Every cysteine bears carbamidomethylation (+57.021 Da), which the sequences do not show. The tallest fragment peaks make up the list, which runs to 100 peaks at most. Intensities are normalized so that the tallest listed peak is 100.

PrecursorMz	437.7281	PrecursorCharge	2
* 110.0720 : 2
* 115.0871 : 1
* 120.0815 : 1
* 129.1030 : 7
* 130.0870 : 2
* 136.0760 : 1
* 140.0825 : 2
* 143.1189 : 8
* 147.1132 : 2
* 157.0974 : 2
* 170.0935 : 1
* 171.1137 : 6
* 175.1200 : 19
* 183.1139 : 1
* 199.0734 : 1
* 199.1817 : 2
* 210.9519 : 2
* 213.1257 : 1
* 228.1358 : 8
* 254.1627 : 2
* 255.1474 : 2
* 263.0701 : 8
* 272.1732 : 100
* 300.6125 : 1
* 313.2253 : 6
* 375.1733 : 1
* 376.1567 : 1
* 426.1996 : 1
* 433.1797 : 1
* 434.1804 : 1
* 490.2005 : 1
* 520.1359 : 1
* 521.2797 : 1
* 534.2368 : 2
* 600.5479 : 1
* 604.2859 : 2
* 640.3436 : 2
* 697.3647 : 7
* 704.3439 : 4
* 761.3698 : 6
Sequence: LGGLM[+15.9949]DPR 0.99
Mods: oxidation on M5 | Elemental formula: C36H63N11O12S | Theoretical neutral mass: 873.4378 Da | Bond coverage: 6 of 7 | Protein match: DNA-directed RNA polymerase II subunit RPB1 (POLR2A, P24928) | Protein's organism: Homo sapiens
Matched peaks: a2 143.1189; b2 171.1137; y1 175.1200; b3 228.1358; y2-H2O 254.1627; y2-NH3 255.1474; internal M[+15.9949]D 263.0701; y2 272.1732; internal GGLM[+15.9949] 375.1733; internal LM[+15.9949]D 376.1567; internal GLM[+15.9949]D 433.1797; y4 534.2368; y6-CH4SO 640.3436; y7-CH4SO 697.3647; y6 704.3439; y7 761.3698

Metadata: The sample under study is from Homo sapiens. The proteins were cleaved with trypsin. Fragmentation was carried out by HCD.